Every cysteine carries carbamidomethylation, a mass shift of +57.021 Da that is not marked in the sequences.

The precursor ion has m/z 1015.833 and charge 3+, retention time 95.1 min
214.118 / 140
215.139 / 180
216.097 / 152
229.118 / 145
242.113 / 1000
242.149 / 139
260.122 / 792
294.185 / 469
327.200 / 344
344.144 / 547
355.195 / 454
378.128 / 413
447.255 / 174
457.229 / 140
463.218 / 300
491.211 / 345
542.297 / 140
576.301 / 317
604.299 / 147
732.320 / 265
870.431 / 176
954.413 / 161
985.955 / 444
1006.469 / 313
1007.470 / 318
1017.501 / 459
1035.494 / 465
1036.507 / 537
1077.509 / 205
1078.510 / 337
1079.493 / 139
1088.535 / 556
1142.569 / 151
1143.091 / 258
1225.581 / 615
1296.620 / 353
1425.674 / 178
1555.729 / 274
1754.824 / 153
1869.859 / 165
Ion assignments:
294.185 y2+
542.297 y4+
870.431 y7+
1017.501 y8+
1088.535 y9+
1225.581 y10+
1296.620 y11+
1425.674 y12+
1754.824 y15+
1869.859 y16+
985.955 y17++
1035.494 y18++
260.122 b3+
604.299 y10-H2O++
242.113 b3-H2O+
355.195 b4-H2O+
732.320 b7-H2O+
215.139 TL internal
229.118 DI internal
344.144 DDI internal
378.128 FDD internal
457.229 DDII internal
491.211 LFDD internal
Likeliest peptide: TGTLFDDIIVTDSLEEAHAFAQETFFK
Chance of being right: 99%
PTMs: none
Formula: C139H205N31O46
Backbone bonds with an ion: 13 of 26
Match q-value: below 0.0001
Observed mass: 3044.477 Da
Order not shown by the fragments: T1-T3, L4-I9, S13-E15, A21-E23, T24-F25, F26-K27

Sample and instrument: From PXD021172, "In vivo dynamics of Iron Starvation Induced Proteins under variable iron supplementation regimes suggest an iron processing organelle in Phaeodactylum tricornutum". Sampled organism(s): Phaeodactylum tricornutum. Experimental condition: material: cells. Proteolysis: trypsin. The experiment used Q Exactive Plus as its mass spectrometer.